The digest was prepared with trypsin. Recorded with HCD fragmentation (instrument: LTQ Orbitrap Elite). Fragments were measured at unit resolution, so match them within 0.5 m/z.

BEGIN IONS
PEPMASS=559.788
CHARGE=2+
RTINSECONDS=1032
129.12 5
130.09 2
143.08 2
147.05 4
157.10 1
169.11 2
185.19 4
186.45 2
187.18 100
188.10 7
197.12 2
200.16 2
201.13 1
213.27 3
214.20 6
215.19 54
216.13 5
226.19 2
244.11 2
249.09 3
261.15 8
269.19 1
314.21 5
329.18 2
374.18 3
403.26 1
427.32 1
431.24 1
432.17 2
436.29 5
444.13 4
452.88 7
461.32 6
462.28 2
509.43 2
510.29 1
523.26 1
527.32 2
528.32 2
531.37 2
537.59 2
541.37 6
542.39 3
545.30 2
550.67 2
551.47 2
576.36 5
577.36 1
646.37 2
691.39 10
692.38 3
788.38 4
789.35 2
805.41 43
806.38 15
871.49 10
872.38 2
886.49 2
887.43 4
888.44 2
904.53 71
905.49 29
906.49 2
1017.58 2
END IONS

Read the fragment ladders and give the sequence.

The precursor has m/z 559.788 and charge 2+, which gives a neutral mass of 1117.561 Da.

y ladder, starting at 19.018 for water plus a proton, read from the C-terminus:
y1 147.05: +128.03 = K/Q
y2 261.15: +114.10 = N
y3 374.18: +113.03 = L/I
y4 461.32: +87.14 = S
y5 576.36: +115.04 = D
y6 691.39: +115.03 = D
y7 805.41: +114.02 = N
y8 904.53: +99.12 = V
Subtract the last y ion from the whole peptide (MH+): 214.04 = a gap that could be D + V, or L/I + T

Stepping through the b ions from the N-terminus, beginning from a proton (1.007):
b2 215.19: +214.18 = a gap that could be D + V, or L/I + T
b3 314.21: +99.02 = V

The steps fix {214.18}VNDDSLN(K/Q), where a mass stands for residues that they leave open. Each L may be isoleucine.

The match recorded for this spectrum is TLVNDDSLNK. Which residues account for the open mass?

- TL: calculated 214.132, observed 214.18
Peptide mass: 1117.562 Da (calculated).

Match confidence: almost certain, 99%
Peak identities:
- y1-H2O, 129.12
- y1, 147.05
- a2, 187.18
- b2, 215.19
- y2-NH3, 244.11
- y2, 261.15
- b3, 314.21
- y3, 374.18
- y8++, 452.88
- y4, 461.32
- y4 isotope, 462.28
- y9++, 509.43
- y5, 576.36
- y5 isotope, 577.36
- y6, 691.39
- y6 isotope, 692.38
- y7-NH3, 788.38
- y7-NH3 isotope, 789.35
- y7, 805.41
- y7 isotope, 806.38
- y8-NH3, 887.43
- y8-NH3 isotope, 888.44
- y8, 904.53
- y8 isotope, 905.49